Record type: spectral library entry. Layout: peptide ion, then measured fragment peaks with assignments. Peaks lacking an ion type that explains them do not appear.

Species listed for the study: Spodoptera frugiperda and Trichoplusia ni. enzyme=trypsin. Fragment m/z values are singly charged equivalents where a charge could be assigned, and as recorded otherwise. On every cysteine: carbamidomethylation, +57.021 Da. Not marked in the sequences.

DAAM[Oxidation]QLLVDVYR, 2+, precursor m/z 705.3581
136.076 12 imm(Y)
158.092 5 y1-NH3
159.076 24 a2
175.119 36 y1
187.071 54 b2
219.080 14 internal-AM[Oxidation]
240.098 4 b3-H2O
242.150 4 internal-QL
258.109 61 b3
276.101 24 internal-M[Oxidation]Q
321.155 13 y2-NH3
328.186 7 internal-LVD
338.180 17 y2
341.145 3 b4-CH4SO
347.138 14 internal-AM[Oxidation]Q
355.234 3 internal-QLL
389.185 11 internal-M[Oxidation]QL
405.143 17 b4
437.250 61 y3
460.223 4 internal-AM[Oxidation]QL
469.203 5 b5-CH4SO
533.201 5 b5
535.251 5 y4-NH3
552.278 46 y4
582.287 5 b6-CH4SO
646.286 5 b6
651.346 55 y5
764.429 100 y6
877.513 67 y7
987.561 9 y8-H2O
988.548 31 y8-NH3
1005.572 54 y8
1088.609 19 y9-CH4SO
1159.647 8 y10-CH4SO
Probability: 99%